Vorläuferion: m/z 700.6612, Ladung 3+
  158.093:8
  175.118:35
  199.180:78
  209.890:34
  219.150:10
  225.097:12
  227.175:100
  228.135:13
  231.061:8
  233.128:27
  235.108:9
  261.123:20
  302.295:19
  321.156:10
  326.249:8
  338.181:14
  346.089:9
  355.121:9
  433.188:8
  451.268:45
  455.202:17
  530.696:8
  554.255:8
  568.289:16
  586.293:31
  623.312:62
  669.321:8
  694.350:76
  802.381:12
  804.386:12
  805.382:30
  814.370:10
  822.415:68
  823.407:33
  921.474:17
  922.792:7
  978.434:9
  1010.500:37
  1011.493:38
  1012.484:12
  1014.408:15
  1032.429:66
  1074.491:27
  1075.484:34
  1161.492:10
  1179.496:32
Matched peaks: 694.350 y(6)+ | 822.415 y(7)+ | 1032.429 b(9)+ | 623.312 y(5)+ | 451.268 y(3)+ | 175.118 y(1)+ | 1179.496 b(10)+ | 586.293 b(5)+ | 805.382 y(7)-NH3+ | 921.474 y(8)+ | 455.202 b(4)-H2O+ | 568.289 b(5)-H2O+ | 1014.408 b(9)-H2O+ | 338.181 y(2)+ | 228.135 int(VQ) | 225.097 b(2)+ | 804.386 y(7)-H2O+ | 802.381 b(7)+ | 814.370 y(14)++ | 321.156 y(2)-NH3+ | 1161.492 b(10)-H2O+ | 235.108 int(SF) | 346.089 int(DDD) | 158.093 y(1)-NH3+ | 231.061 int(DD)
Candidate sequences: {"HSFTLTDDDFVQAGDLYR": "99%"}
Mods: none; Elemental formula: C93H134N24O32; Monoisotopic mass: 2098.9596 Da; Intensity explained: 54%; Backbone bonds with an ion: 12 of 17; Neutral mass: 2098.962 Da

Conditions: The study's record names Hordeum vulgare and Rhizopus arrhizus. Sample conditions: treatment: solid-state fermentation with Rhizopus oryzae; material: brewer's spent grain. Digest: trypsin. Tandem mass spectra were obtained on Q Exactive HF by means of HCD fragmentation.